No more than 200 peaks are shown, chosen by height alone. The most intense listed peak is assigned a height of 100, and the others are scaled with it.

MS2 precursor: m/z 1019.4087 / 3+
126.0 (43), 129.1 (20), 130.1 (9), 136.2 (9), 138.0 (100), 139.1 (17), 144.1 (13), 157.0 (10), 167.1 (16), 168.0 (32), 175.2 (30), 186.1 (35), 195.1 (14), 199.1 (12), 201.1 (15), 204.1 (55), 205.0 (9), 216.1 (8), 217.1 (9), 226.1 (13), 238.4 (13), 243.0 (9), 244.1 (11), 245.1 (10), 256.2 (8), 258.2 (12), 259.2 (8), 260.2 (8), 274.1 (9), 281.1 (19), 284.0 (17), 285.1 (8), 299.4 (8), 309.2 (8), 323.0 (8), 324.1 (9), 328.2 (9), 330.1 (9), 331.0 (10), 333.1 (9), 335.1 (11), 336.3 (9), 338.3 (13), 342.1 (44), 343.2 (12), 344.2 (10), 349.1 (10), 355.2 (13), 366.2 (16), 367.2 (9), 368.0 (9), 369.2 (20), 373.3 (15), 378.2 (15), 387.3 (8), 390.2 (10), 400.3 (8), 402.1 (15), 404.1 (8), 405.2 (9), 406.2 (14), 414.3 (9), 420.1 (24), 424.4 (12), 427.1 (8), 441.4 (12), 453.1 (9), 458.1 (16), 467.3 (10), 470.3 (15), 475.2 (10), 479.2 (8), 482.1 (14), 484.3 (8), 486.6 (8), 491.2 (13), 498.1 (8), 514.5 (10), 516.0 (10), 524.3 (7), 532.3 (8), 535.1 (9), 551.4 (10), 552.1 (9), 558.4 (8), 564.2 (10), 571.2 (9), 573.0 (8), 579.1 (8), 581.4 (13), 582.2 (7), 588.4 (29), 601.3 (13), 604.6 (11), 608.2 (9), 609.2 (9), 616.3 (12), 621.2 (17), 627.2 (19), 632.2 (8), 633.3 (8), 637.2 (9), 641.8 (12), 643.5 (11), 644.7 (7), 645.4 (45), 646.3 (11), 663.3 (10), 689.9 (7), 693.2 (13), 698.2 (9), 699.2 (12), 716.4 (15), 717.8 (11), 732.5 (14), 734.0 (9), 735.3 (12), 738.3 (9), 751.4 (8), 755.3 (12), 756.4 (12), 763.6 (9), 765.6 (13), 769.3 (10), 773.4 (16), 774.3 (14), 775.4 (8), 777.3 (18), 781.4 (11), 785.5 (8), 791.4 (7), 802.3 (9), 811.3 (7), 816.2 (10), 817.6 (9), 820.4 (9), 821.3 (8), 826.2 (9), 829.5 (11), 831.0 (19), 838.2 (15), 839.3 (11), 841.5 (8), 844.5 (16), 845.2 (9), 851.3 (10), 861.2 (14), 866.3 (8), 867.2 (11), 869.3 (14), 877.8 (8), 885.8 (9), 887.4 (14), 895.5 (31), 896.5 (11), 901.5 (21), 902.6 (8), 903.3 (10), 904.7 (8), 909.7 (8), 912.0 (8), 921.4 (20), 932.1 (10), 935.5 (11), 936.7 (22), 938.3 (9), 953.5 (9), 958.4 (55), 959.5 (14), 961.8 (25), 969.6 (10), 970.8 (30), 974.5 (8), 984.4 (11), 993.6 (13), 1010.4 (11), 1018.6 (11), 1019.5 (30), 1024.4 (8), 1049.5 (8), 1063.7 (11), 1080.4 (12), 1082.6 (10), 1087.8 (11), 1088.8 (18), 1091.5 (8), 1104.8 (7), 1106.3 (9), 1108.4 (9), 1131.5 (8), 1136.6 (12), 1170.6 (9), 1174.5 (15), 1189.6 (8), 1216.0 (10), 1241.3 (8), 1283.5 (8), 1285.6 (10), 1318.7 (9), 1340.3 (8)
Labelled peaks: {"175.2": "y1", "244.1": "y2-H2O", "328.2": "a3", "588.4": "y6", "645.4": "y7", "646.3": "y7+i", "756.4": "b7 or y8-NH3", "773.4": "y8", "781.4": "y17^2", "844.5": "y9", "901.5": "y10", "902.6": "y10+i", "903.3": "b8", "958.4": "y11", "959.5": "y11+i", "993.6": "y21^2", "1174.5": "y13", "1283.5": "b26^2"}
Call: EEPEDVGM(ox)APGEAS(ph)QGSDSEGGAQGPASASR
Match confidence: 70%
Other contenders: EEPEDVGM(ox)APGEASQGS(ph)DSEGGAQGPASASR (25%)
The doubt is over which residue is modified.
From protein: (E3-independent) E2 ubiquitin-conjugating enzyme UBE2O (Ube2o, Q6ZPJ3)
Position in protein: 1180-1210
Neutral mass: 3055.204 Da

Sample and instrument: The sample material stems from Mus musculus. MS used: Orbitrap Fusion Lumos. Low-resolution MS/MS; allow 0.5 m/z on fragment masses.